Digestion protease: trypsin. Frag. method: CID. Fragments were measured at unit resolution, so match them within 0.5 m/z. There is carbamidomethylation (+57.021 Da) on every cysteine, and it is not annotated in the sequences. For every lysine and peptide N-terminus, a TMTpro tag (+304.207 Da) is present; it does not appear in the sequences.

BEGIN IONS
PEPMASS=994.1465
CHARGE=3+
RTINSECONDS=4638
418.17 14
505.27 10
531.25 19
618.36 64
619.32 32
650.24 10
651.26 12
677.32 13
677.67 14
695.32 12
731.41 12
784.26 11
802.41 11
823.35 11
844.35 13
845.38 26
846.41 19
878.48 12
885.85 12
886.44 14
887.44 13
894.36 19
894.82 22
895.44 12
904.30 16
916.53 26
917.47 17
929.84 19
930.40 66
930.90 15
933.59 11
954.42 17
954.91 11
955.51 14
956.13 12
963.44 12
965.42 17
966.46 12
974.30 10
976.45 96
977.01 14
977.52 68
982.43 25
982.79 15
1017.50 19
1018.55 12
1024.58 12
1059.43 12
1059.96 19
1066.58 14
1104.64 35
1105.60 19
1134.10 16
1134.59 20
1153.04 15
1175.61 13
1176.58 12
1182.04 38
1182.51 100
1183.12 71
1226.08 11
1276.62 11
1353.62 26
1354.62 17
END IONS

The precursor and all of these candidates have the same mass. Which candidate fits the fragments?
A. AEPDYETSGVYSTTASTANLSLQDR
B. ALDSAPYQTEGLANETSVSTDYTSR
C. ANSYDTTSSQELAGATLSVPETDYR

A - AEPDYETSGVYSTTASTANLSLQDR. Matched b and y ion counts: 12 for A, 0 for B and 2 for C.

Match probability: 99%
Matched peaks:
  1182.51 b20 2+
  618.36 y5
  1104.64 y10
  619.32 y5 M+1
  916.53 y8
  845.38 y7
  1353.62 b10
  982.43 b16 2+
  531.25 y4
  1105.60 y10 M+1
  894.36 b14-H2O 2+
  1017.50 y9
  1354.62 b10 M+1
  917.47 y8 M+1
  418.17 y3
  1175.61 y11
  731.41 y6
  1176.58 y11 M+1
  1018.55 y9 M+1
  1059.43 b18-H2O 2+
  802.41 b12 2+
  1276.62 y12
  1226.08 b21 2+
  505.27 b2